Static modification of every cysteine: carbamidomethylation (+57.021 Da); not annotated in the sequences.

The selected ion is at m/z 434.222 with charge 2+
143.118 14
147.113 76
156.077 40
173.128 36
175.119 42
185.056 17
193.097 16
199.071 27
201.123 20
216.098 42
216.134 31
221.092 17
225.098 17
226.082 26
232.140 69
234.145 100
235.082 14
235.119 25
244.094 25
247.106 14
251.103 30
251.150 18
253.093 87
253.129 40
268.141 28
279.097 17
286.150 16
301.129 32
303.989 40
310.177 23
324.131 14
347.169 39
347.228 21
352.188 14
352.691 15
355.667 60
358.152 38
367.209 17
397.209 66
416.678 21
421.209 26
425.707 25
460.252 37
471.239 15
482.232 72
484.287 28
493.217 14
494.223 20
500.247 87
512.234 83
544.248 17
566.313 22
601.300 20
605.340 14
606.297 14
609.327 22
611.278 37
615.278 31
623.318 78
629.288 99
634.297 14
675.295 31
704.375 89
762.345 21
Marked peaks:
147.113	y1
234.145	y2
347.228	y3
484.287	y4
704.375	y6
352.691	y6 2+
221.092	b2
634.297	b5
216.134	y2-H2O
193.097	a2
425.707	prec-NH3 2+
Top hit: YGYHISK
Certainty: 0.99
Molecular formula: C41H58N10O11
Calculated monoisotopic mass: 866.4287 Da
Intensity explained: 19%
Bond coverage: 6 of 6
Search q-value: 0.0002
Organism: Bos taurus
Neutral mass: 866.429 Da
Order taken from the database: none

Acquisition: Sample origin: Bos taurus. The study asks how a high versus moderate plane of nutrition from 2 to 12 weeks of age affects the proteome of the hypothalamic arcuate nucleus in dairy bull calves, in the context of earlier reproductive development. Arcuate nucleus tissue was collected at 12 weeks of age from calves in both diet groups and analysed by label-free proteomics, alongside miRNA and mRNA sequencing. Sample conditions: material: hypothalamic arcuate nucleus. The digest was prepared with trypsin. Precursors were fragmented using HCD; instrument: Q Exactive HF.